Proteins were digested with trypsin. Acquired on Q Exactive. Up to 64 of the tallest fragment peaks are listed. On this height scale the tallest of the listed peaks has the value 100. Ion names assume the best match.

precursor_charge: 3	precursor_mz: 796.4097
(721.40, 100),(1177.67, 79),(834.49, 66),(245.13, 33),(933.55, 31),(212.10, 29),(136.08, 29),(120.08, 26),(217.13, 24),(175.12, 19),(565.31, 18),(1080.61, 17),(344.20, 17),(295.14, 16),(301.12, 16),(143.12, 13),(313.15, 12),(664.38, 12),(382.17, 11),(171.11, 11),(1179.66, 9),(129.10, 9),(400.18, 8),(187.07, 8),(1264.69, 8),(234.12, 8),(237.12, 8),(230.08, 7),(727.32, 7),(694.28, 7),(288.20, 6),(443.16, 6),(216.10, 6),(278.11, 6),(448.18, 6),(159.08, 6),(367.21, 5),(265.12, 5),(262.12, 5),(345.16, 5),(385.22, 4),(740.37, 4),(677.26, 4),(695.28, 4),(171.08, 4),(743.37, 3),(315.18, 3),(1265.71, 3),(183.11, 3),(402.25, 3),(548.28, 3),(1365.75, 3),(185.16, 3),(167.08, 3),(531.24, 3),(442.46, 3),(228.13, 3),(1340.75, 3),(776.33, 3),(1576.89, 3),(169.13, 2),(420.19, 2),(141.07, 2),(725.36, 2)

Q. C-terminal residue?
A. Arginine (R)

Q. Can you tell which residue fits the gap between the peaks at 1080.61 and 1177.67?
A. Peak-to-peak difference 97.06; matches proline (P), residue mass 97.05.

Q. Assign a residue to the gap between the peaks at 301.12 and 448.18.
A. gap=147.06; residue=phenylalanine (F); residue mass=147.07

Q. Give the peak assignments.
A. y1 +R at 175.12, y2 +L at 288.20, y3 +N at 402.25, y4 +Y at 565.31, y5 +V at 664.38, y6 +G at 721.40, y7 +I at 834.49, y8 +V at 933.55, y9 +F at 1080.61, y10 +P at 1177.67, y12 +TS at 1365.75, b2 +AD at 187.07, b3 +N at 301.12, b4 +F at 448.18, y3-NH3 at 385.22, y4-NH3 at 548.28, b6-H2O at 694.28, b6-NH3 at 695.28, a2 at 159.08, internal IG-CO at 143.12, internal IG at 171.11, internal PN at 212.10, internal NT at 216.10, internal PF-CO at 217.13, internal NL at 228.13, internal DN at 230.08, internal NF-CO at 234.12, internal TY-CO at 237.12, internal PF at 245.13, internal NF at 262.12, internal TY at 265.12, internal YN at 278.11, internal PNT-H2O at 295.14, internal PNT at 313.15, internal PFV at 344.20, internal PNTS at 400.18, F immonium at 120.08, Y immonium at 136.08

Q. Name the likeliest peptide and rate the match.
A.
- ADNFTYVPNTSPFVIGVYNLR: 99%

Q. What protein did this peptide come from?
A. CheR methyltransferase, SAM binding domain protein (cheR, A0A0B7GXL6, Treponema phagedenis), residues 56 to 76.

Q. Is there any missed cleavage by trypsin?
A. No, none.